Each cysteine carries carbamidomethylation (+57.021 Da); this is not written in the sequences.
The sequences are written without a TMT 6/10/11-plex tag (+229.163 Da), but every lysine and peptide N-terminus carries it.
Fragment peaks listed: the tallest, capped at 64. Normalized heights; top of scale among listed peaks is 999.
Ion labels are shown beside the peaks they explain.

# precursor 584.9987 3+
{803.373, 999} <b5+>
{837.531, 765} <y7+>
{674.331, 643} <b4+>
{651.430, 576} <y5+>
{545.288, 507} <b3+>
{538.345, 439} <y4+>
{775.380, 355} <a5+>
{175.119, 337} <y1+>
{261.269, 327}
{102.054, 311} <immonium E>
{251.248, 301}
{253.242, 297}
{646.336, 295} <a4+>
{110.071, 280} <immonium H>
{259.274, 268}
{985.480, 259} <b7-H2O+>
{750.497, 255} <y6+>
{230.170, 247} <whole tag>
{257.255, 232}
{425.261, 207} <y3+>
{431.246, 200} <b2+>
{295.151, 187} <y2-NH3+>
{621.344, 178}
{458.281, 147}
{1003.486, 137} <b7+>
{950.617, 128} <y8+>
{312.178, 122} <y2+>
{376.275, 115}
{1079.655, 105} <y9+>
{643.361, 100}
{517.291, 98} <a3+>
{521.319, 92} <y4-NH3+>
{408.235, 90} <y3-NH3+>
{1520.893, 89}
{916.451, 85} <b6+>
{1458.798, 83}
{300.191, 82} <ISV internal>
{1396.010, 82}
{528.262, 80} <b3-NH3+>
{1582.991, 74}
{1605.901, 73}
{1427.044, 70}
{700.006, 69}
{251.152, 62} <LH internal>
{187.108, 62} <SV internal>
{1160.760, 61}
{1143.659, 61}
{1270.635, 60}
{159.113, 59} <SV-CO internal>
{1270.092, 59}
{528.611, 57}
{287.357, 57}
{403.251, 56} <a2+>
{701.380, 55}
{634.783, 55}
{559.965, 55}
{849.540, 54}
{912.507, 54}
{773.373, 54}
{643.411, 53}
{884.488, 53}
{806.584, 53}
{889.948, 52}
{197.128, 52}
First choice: SNNEEISVILLHR
ID confidence: 0.99
PTMs: only the fixed ones
Formula: C73[13C]4H130N21[15N]O24
Calculated monoisotopic mass: 1751.9733 Da
Error: +0.6 ppm
Precursor neutral mass: 1751.974 Da

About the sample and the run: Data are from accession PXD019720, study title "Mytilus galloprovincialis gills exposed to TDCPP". Origin (species): Mytilus galloprovincialis. Sample conditions: run type: fraction series; material: gills; mixed conditions: control, solvent control (acetone) and TDCPP 10 µg/L at 7 and 28 days; extract: high pH reversed-phase peptide fraction; fraction: fraction 4. Enzymatic digestion was performed using trypsin. The instrument was LTQ Orbitrap Elite.